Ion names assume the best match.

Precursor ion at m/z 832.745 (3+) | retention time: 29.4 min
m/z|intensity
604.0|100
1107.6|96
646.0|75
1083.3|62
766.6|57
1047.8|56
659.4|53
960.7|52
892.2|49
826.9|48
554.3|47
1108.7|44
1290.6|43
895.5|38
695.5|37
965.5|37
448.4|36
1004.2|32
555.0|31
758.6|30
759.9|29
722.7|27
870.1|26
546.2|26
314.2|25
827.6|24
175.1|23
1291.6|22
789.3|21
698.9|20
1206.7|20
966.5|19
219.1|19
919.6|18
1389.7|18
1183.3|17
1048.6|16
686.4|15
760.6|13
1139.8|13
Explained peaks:
y1 +R: 175.1
y4 +AYH: 546.2
y5 +I: 659.4
y6 +V: 758.6
y7 +H: 895.5
y7^2: 448.4
y9 +PD: 1107.6
y9^2: 554.3
y10 +V: 1206.7
y10^2: 604.0
y13^2 +PLD: 766.6
y16^2 +GGH: 892.2
y17^2 +H: 960.7
y18^2 +S: 1004.2
y19^2 +S: 1047.8
y19^3: 698.9
y20^2 +A: 1083.3
y20^3: 722.7
y21^2 +I: 1139.8
y22^2 +S: 1183.3
y22^3: 789.3
b2 +MS: 219.1
b10: 965.5
b13 +PLD: 1290.6
b13^2: 646.0
b14 +V: 1389.7
b14^2: 695.5
b17^2 +PDH: 870.1
b18^2 +V: 919.6
b3-18: 314.2
a7 or b14-18^2: 686.4
parent-18^3: 826.9
b10 isotope: 966.5
y9 isotope: 1108.7
b13 isotope: 1291.6
Assignment: MSIASSHGGHPLDVPDHVIAYHR - 99%
PTMs: none | Calculated monoisotopic mass: 2495.2128 Da | Bond coverage: 15 of 22 | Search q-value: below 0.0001 | Neutral mass: 2495.213 Da | Order not shown by the fragments: G8-H10, P11-D13, P15-D16, A20-H22

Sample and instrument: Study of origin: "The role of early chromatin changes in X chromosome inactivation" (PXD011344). The analysed material came from Mus musculus. Sample conditions: strain: TX1072 female embryonic stem cell line or derived clone; material: embryonic stem cell nuclear extract; extract: anti-FLAG immunoprecipitation, on-bead digest. Enzyme used for proteolysis: trypsin. Setup: Orbitrap Fusion, HCD. Fragment masses are of low resolution, good to about 0.5 m/z.